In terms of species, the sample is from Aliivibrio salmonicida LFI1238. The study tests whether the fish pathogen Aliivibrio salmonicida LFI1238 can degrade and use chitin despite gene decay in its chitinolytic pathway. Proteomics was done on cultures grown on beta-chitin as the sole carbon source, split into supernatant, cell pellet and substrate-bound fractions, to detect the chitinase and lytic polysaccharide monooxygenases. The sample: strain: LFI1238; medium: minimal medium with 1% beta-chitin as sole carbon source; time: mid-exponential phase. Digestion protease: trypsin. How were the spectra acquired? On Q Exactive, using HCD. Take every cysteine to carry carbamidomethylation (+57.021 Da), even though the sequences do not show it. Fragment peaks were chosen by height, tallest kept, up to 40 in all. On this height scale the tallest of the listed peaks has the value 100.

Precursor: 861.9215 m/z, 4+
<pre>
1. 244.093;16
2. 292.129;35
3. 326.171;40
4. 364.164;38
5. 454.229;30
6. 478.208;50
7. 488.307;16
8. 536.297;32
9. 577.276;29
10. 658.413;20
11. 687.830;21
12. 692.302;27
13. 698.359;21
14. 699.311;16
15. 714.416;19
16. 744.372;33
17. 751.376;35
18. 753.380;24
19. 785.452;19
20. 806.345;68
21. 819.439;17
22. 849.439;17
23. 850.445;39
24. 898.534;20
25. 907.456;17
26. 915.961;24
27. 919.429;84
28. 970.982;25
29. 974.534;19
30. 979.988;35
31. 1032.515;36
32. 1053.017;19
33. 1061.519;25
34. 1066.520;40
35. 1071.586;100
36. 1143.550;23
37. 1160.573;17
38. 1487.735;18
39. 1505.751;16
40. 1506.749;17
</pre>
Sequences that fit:
1. EPTDKEIAEHLELPLDQYYQILNDVNCGK - 90%
PTMs: only the fixed ones | Calculated mass: 3443.6555 Da | Mass error: +0.4 ppm | Explained intensity: 63% | Cleavages seen: 12 of 28 | Organism: Aliivibrio salmonicida | Order not shown by the fragments: E1-L13, P14-D16, C27-K29
Fragment annotation: 244.09 is internal-DQ | 292.13 is internal-QY | 326.17 is internal-PLD | 364.16 is y3 | 454.23 is internal-PLDQ | 478.21 is y4 | 577.28 is y5 | 687.83 is b12-H2O 2+ | 692.30 is y6 | 744.37 is b13-H2O 2+ | 753.38 is b13 2+ | 806.35 is y7 | 849.44 is b15-H2O 2+ | 915.96 is b16 2+ | 919.43 is y8 | 970.98 is b17-H2O 2+ | 979.99 is b17 2+ | 1032.52 is y9 | 1061.52 is b18 2+ | 1143.55 is y10-NH3 | 1160.57 is y10 | 1487.74 is b13-H2O | 1505.75 is b13 | 1506.75 is b13 iso1